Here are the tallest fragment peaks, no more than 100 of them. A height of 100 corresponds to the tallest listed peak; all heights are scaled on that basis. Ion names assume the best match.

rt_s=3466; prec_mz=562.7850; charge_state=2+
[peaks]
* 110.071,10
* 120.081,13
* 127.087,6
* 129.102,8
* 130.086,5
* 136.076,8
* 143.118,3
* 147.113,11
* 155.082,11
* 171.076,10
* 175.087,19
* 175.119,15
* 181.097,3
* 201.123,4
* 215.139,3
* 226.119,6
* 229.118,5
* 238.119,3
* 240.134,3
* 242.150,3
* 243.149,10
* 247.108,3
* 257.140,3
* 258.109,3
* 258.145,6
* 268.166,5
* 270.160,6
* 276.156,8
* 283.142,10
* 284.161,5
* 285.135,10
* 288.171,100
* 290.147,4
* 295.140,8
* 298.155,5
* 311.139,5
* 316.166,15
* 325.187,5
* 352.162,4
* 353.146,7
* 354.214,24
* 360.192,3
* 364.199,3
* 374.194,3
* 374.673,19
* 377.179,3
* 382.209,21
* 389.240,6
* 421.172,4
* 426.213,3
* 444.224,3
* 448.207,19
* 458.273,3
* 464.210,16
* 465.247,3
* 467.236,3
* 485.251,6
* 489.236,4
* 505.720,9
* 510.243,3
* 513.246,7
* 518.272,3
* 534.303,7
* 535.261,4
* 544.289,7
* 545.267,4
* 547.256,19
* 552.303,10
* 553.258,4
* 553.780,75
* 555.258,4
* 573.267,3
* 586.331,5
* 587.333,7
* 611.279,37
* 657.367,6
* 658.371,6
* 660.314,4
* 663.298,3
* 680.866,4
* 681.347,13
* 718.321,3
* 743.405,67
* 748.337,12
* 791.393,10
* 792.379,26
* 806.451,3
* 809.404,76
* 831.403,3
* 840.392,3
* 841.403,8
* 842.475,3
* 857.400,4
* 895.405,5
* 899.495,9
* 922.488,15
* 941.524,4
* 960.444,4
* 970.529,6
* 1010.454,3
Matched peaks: 147.113 [y1] | 276.156 [y2] | 389.240 [y3] | 552.303 [y4] | 681.347 [y5] | 809.404 [y6] | 922.488 [y7] | 316.166 [b2] | 444.224 [b3] | 573.267 [b4] | 129.102 [y1-H2O] | 130.086 [y1-NH3] | 258.145 [y2-H2O] | 791.393 [y6-H2O] | 792.379 [y6-NH3] | 298.155 [b2-H2O] | 426.213 [b3-H2O] | 555.258 [b4-H2O] | 718.321 [b5-H2O] | 831.403 [b6-H2O] | 960.444 [b7-H2O] | 175.087 [a1] | 288.171 [a2] | 553.780 [parent-H2O++] | 242.150 [internal-IQ] | 258.109 [internal-QE] | 421.172 [internal-QEY] | 136.076 [imm(Y)]
Match: W(ox)IQEYLEK (fairly confident)
Calculated monoisotopic mass: 1123.5550 Da | Share of listed intensity explained: 44% | Bonds covered: 7 of 7 | Source protein: Stromal cell-derived factor 1 (CXCL12, P48061) | Residues: 78-85 | Species: Homo sapiens | Neutral mass: 1123.555 Da | Residues whose order the peaks leave open: none

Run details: The sample was obtained from Homo sapiens. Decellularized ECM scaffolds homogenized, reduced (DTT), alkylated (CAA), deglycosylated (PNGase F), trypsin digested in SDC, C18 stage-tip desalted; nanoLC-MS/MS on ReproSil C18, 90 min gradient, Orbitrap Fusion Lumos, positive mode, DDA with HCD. Proteins were subjected to digestion with trypsin. Instrument: Orbitrap Fusion Lumos; fragmentation: HCD.